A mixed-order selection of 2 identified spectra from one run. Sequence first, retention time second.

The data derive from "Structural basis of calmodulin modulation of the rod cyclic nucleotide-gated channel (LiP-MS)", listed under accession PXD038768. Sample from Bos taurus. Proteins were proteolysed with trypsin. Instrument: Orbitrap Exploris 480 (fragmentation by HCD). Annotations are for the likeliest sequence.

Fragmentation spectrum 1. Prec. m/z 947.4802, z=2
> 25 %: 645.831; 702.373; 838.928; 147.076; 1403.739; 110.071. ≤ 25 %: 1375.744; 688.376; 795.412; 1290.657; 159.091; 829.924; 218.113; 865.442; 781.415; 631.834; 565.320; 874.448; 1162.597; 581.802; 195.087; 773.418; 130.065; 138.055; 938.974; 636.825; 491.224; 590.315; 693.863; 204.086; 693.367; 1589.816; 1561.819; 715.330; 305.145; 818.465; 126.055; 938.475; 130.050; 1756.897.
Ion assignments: y1 +Q at 147.076 | y2 +A at 218.113 | y3 +S at 305.145 | y4 +W at 491.224 | y16 at 1756.897 | b2 +HG at 195.087 | b5 +TLR at 565.320 | b8 +PGV at 818.465 | b11 +TNE at 1162.597 | b11++ at 581.802 | b12 +Q at 1290.657 | b12++ at 645.831 | b13 +L at 1403.739 | b13++ at 702.373 | b14 +W at 1589.816 | b14++ at 795.412 | b15++ +S at 838.928 | b16++ +A at 874.448 | y1-NH3 at 130.050 | b12-H2O++ at 636.825 | b13-H2O++ at 693.367 | b13-NH3++ at 693.863 | b15-H2O++ at 829.924 | b16-H2O++ at 865.442 | a13 at 1375.744 | a14 at 1561.819 | precursor-H2O++ at 938.475 | precursor-NH3++ at 938.974 | imm(H) at 110.071 | imm(W) at 159.091
First choice: HGTLRPGVTNEQLWSAQ (secure)
Recorded at 67.3 min

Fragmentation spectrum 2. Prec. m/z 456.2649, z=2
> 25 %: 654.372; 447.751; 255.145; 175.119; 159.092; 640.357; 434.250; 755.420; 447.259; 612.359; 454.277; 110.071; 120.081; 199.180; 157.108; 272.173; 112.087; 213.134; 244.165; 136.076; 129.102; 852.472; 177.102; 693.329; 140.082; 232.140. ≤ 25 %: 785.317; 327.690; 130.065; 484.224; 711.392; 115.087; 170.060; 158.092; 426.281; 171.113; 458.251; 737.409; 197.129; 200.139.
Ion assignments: y1 +R at 175.119 | y2 +P at 272.173 | y3 +W at 458.251 | y5 +PV at 654.372 | y5++ at 327.690 | y6 +T at 755.420 | b4 at 454.277 | b5 +W at 640.357 | b6 +P at 737.409 | y1-H2O at 157.108 | y1-NH3 at 158.092 | y2-NH3 at 255.145 | a4 at 426.281 | a5 at 612.359 | precursor-H2O++ at 447.259 | precursor-NH3++ at 447.751 | internal PV at 197.129 | imm(R-NH3) at 112.087 | imm(W) at 159.092
First choice: RTPVWPR (secure)
Recorded at 39.6 min